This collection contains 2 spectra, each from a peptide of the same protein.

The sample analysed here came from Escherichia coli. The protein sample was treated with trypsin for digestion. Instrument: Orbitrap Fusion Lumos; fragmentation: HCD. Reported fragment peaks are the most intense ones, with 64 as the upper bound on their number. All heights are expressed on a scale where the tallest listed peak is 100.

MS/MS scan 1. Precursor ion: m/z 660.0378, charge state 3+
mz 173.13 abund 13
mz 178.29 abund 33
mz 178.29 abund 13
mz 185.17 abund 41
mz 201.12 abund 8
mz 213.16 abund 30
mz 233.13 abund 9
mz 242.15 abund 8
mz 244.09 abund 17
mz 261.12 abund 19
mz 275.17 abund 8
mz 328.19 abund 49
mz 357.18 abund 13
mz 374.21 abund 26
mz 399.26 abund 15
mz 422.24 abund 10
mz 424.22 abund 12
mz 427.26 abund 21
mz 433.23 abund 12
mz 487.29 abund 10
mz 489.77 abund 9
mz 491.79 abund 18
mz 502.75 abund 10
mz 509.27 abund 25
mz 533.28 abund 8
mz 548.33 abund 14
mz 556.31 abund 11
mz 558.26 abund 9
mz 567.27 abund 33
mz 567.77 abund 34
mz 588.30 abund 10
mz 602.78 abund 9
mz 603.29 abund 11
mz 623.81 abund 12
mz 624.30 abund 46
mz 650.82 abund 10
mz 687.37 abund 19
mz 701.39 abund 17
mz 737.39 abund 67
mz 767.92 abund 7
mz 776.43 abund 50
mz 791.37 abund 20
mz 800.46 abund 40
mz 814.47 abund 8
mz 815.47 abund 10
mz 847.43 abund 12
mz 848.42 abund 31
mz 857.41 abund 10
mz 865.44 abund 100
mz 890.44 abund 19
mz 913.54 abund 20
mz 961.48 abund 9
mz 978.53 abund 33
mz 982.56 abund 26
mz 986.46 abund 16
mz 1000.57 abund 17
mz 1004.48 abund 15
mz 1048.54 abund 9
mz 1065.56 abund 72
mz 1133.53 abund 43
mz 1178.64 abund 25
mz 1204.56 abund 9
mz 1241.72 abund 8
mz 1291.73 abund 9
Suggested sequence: VLDVPYLLSIQLDSFQK (99%)
Marked peaks: y2 (275.17); y3 (422.24); y4 (509.27); y5 (624.30); y6 (737.39); y7 (865.44); y7++ (433.23); y8 (978.53); y8++ (489.77); y9 (1065.56); y9++ (533.28); y10 (1178.64); y11 (1291.73); y13++ (776.43); b2 (213.16); b3 (328.19); b4 (427.26); b6 (687.37); b7 (800.46); b8 (913.54); b9 (1000.57); b11 (1241.72); y7-H2O (847.43); y7-NH3 (848.42); y7-H2O++ (424.22); y9-NH3 (1048.54); y13-NH3++ (767.92); b9-H2O (982.56); a2 (185.17); a4 (399.26); internal-LS-CO (173.13); internal-LS (201.12); internal-PY-CO (233.13); internal-IQ (242.15); internal-PY (261.12); internal-QLD (357.18); internal-PYL (374.21); internal-PYLL (487.29)

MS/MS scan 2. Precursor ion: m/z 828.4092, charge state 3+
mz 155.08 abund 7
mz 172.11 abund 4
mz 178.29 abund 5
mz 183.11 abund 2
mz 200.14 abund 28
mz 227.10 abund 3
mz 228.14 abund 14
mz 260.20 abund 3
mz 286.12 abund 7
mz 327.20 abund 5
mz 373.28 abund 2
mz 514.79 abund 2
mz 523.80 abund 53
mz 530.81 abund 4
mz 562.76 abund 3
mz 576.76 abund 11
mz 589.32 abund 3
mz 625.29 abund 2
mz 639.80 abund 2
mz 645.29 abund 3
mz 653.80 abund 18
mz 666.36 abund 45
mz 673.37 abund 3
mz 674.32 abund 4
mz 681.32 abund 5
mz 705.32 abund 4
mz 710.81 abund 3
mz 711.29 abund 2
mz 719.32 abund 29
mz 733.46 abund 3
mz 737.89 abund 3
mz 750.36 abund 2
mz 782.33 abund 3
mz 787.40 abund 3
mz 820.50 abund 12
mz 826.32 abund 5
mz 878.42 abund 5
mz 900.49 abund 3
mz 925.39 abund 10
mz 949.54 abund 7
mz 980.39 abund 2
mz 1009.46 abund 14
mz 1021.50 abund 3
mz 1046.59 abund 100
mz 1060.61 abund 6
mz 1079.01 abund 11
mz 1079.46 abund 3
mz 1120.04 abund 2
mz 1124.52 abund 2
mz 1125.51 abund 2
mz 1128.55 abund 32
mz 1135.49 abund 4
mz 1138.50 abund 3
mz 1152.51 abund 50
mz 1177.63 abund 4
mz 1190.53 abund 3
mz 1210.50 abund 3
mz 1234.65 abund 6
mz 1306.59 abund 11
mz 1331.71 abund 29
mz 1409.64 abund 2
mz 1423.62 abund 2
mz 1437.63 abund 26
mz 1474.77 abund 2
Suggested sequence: NIVDGNHQME[+14.0157]PGMPESFNVLLK (90%)
Marked peaks: y2 (260.20); y3 (373.28); y6 (733.46); y7 (820.50); y8 (949.54); y9 (1046.59); y9++ (523.80); y10 (1177.63); y10++ (589.32); y11 (1234.65); y12 (1331.71); y12++ (666.36); y13 (1474.77); y13++ (737.89); y18++ (1021.50); y19++ (1079.01); y20++ (1128.55); b2 (228.14); b3 (327.20); b7 (750.36); b8 (878.42); b9 (1009.46); b10 (1152.51); b10++ (576.76); b11++ (625.29); b12 (1306.59); b12++ (653.80); b13 (1437.63); b13++ (719.32); y9-H2O++ (514.79); y20-NH3++ (1120.04); b10-NH3 (1135.49); b12-NH3++ (645.29); b13-NH3++ (710.81); a2 (200.14); a10 (1124.52); a13 (1409.64); internal-PG (155.08); internal-PE (227.10); internal-PGM (286.12); internal-PESFNV (674.32)

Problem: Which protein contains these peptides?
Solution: DNA-directed RNA polymerase subunit beta (rpoB, P0A8V4).

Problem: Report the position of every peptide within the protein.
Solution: VLDVPYLLSIQLDSFQK (21-37), NIVDGNHQMEPGMPESFNVLLK (1307-1328).

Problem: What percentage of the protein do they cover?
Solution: 39/1342 residues (3%).